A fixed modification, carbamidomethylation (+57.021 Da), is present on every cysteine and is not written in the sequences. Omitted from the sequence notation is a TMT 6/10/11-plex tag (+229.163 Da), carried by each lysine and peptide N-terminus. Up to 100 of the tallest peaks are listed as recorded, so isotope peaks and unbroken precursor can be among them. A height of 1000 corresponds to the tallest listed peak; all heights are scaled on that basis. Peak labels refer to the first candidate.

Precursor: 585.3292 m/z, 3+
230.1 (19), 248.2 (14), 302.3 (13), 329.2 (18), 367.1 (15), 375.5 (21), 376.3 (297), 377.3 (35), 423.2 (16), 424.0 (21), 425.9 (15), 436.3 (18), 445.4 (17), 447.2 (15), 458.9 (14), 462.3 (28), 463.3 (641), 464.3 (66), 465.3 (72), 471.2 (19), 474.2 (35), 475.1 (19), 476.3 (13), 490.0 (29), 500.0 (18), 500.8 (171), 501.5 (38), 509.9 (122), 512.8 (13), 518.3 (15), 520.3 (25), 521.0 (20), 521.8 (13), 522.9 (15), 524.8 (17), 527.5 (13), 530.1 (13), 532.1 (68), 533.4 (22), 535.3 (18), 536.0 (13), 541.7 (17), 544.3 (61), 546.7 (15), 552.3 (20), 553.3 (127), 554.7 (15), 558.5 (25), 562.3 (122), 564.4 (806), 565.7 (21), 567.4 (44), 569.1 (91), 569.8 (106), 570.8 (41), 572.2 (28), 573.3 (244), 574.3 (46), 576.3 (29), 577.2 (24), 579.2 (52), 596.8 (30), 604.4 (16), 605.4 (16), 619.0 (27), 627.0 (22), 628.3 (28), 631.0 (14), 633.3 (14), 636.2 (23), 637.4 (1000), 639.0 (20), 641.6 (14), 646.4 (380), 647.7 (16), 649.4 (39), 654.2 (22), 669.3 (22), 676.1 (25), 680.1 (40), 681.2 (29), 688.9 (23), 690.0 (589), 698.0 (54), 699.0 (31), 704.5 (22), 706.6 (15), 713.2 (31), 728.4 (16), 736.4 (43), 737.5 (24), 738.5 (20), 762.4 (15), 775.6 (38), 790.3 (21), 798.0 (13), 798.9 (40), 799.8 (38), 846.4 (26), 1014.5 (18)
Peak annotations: 376.3 = y1 +K, 463.3 = y2 +S, 562.3 = y3 +V, 649.4 = y4 +S, 736.4 = y5 +S, 846.4 = b6, 509.9 = b8²⁺ +TA, 553.3 = b9²⁺ +S, 646.4 = b11²⁺ +SV, 690.0 = b12²⁺ +S, 500.8 = b8-H2O²⁺, 637.4 = b11-H2O²⁺, 462.3 = a2, 377.3 = y1 13C, 464.3 = y2 13C, 737.5 = y5 13C
Putative IDs: {"YPDAVATASSVSK": 0.99}
Molecular formula: C72[13C]8H130N16[15N]2O25
Monoisotopic mass: 1752.9664 Da
Bond coverage: 6 of 12
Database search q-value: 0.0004
Protein match: UBX domain-containing protein (PAPYR_3940, A0ABQ8UL06)
Residues: 177-189
Stretches of unproven order: Y1-A6, T7-A8

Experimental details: Species of origin: Paratrimastix pyriformis. Peptides were generated by digestion with trypsin. Data were collected with CID fragmentation on Orbitrap Fusion. Low-resolution MS/MS; allow 0.5 m/z on fragment masses.